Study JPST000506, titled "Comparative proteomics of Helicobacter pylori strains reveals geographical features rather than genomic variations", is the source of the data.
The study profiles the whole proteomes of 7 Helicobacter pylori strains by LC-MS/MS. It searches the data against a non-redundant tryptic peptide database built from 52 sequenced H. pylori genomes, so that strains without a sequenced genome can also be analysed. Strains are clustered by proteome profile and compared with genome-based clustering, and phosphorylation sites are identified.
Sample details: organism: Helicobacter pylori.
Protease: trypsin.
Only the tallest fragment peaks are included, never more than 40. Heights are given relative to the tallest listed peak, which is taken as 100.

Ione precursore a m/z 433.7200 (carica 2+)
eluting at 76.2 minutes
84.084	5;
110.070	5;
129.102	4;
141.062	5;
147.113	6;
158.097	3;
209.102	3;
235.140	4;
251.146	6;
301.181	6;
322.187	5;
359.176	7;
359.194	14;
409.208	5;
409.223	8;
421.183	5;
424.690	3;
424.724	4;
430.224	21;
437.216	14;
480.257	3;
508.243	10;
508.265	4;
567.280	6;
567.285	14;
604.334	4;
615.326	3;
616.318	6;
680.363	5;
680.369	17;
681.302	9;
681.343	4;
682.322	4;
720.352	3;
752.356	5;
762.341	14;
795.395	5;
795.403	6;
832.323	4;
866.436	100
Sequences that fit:
  ADLHAPDK (prob. 99%)
PTMs: none
Calculated monoisotopic mass: 865.4294 Da
Mass error: -4.5 ppm
Matched intensity: 63%
Interpreted peaks: 110.070 [imm(H)] | 129.102 [y1-H2O] | 147.113 [y1] | 322.187 [internal-LHA] | 359.194 [y3] | 421.183 [internal-HAPD] | 424.724 [precursor-H2O++] | 430.224 [y4] | 437.216 [b4] | 480.257 [a5] | 508.243 [b5] | 567.285 [y5] | 680.369 [y6] | 795.403 [y7] | 866.436 [precursor]